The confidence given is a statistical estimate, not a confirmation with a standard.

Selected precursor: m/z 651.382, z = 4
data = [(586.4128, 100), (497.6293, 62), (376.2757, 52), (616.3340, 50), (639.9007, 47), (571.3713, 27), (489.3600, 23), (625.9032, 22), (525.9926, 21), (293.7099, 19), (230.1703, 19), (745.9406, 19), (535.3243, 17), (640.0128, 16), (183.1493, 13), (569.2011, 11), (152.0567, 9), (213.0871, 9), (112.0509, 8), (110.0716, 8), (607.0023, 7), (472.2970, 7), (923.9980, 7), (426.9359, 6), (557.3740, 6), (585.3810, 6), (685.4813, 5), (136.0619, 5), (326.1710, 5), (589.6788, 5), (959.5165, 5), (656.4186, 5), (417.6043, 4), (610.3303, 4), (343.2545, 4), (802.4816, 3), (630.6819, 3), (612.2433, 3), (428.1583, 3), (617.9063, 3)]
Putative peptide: (tmt)-IEIAQK(tmt)HPDIY(ph)AVPIK(tmt)
Chance of being right: 99%
Modifications: a TMT 6/10/11-plex tag on the N-terminus, a TMT 6/10/11-plex tag on K6, phosphorylation on Y11 and a TMT 6/10/11-plex tag on K16; Calculated monoisotopic mass: 2601.4904 Da; Explained intensity: 82%; Taxon: Homo sapiens; Precursor neutral mass: 2601.499 Da; Residues the ladder does not order: Q5-K6, P8-D9
Assigned peaks: {"376.28": "y1", "489.36": "y2", "586.41": "y3", "293.71": "y3^2", "685.48": "y4", "343.25": "b1", "472.30": "b2", "585.38": "b3", "656.42": "b4", "571.37": "b6^2", "639.90": "b7^2", "426.94": "b7^3", "745.94": "b9^2", "497.63": "b9^3", "802.48": "b10^2", "535.32": "b10^3", "924.00": "b11^2", "616.33": "b11^3", "959.52": "b12^2", "640.01": "b12^3", "213.09": "PD internal", "326.17": "PDI internal", "428.16": "IY(ph)A internal", "569.20": "PDIY(ph) internal", "110.07": "immonium H", "230.17": "tag ion"}

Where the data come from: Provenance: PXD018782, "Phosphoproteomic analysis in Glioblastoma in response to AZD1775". Taxonomy: Homo sapiens. Recorded for this sample: strain: patient-derived xenograft line GBM22; material: glioblastoma xenograft tumour tissue; health: glioblastoma; method: TMT10plex labelling. Proteolytic enzyme: trypsin. Fragmentation: HCD.